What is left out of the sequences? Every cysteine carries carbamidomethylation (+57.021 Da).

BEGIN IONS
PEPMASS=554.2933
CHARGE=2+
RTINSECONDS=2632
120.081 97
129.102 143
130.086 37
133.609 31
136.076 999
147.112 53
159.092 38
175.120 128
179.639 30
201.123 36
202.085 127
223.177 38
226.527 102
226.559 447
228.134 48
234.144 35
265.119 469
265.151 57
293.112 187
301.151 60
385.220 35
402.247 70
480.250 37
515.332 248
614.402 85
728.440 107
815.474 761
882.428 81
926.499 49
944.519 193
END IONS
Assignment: YESNVLNIR
Match confidence: secure, 99%
Molecular formula: C48H78N14O16; Monoisotopic mass: 1106.5720 Da; Error: +0.0 ppm; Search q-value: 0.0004; Order taken from the database: N7-I8
Assignments:
mz,ion
136.08,Y immonium
815.47,y7
265.12,a2
515.33,y4
944.52,y8
293.11,b2
175.12,y1
202.09,SN internal
728.44,y6
614.40,y5
402.25,y3
301.15,SNV internal
926.50,y8-H2O
228.13,LN internal
385.22,y3-NH3

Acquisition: The analysed material came from Fomitopsis pinicola. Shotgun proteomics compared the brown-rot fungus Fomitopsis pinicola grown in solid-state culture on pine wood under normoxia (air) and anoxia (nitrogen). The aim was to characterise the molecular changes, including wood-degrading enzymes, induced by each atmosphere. The proteins had been digested by trypsin. Instrument used: Orbitrap Exploris 480.